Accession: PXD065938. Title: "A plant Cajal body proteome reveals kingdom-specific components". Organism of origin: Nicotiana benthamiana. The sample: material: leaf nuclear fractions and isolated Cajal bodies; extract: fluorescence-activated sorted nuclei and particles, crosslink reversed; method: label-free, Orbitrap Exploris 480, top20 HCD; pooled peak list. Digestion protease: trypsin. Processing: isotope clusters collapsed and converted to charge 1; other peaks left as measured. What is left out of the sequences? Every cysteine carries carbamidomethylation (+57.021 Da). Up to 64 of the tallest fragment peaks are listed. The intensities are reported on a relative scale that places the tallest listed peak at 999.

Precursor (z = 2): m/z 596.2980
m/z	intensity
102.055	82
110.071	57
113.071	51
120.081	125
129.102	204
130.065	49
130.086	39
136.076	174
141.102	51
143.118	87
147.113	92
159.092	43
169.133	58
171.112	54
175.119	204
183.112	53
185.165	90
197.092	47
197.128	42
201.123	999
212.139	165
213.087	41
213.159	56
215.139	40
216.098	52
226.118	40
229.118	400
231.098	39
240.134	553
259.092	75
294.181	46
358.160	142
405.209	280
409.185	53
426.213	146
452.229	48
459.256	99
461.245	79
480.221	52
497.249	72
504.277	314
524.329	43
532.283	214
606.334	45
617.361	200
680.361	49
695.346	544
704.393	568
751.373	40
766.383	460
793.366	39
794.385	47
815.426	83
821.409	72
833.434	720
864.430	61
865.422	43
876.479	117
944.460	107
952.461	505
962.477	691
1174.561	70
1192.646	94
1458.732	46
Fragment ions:
175.12 y1 +R
461.25 y4 +SAQ
532.28 y5 +A
695.35 y6 +Y
766.38 y7 +A
952.46 y8 +W
240.13 b2 +[Delta:H(2)C(2)]-VN
426.21 b3 +W
497.25 b4 +A
409.19 b3-NH3
480.22 b4-NH3
212.14 a2
136.08 Y immonium
159.09 W immonium
Top candidate: [Delta:H(2)C(2)]-VNWAYASAQR
Conf.: medium
Neutral mass: 1190.581 Da